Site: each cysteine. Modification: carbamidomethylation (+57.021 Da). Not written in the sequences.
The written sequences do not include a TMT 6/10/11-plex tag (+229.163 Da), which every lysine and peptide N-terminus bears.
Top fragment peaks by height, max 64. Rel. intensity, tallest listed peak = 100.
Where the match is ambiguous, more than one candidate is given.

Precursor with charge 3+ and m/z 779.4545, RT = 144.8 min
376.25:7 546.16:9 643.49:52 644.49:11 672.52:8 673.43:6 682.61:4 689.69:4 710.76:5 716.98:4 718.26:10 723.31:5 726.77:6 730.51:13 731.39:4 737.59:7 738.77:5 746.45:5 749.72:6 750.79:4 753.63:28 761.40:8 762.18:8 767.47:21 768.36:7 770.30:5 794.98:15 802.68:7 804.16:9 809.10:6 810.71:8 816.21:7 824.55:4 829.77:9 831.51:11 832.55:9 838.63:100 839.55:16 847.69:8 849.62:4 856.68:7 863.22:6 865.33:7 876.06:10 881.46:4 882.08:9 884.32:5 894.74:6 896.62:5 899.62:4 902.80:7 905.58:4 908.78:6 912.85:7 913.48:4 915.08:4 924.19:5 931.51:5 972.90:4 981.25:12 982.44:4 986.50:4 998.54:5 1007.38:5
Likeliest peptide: ILPFQYVLCAATSPAVK, probability 90%
Mods: only the fixed ones | Formula: C104[13C]8H180N22[15N]2O27S | Intensity explained: 46% | Backbone bonds with an ion: 5 of 16 | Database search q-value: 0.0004 | Protein match: Alpha-globin transcription factor CP2 (TFCP2, Q12800)
Ions assigned:
m/z 376.25: y1
m/z 643.49: y4
m/z 644.49: y4 13C
m/z 718.26: b10++
m/z 730.51: y5
m/z 731.39: y5 13C
m/z 753.63: b11++
m/z 794.98: b12-H2O++
m/z 804.16: b12++
m/z 831.51: y6
m/z 838.63: b13-H2O++
m/z 847.69: b13++
m/z 981.25: b16++

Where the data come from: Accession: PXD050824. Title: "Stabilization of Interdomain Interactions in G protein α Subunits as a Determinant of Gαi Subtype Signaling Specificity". This one is from Homo sapiens. Proximity-labeling proteomics compared the interaction partners of the closely related G protein subunits Gαi1 and Gαi2 to explain why Gαi1 engages targets such as PDZ-RhoGEF more strongly. Labeled proteins were digested on bead, multiplexed with TMT 11-plex and fractionated, so each run mixes all conditions. enzyme=trypsin. Instrument and fragmentation method: Orbitrap Fusion, CID. Fragment masses are of low resolution, good to about 0.5 m/z.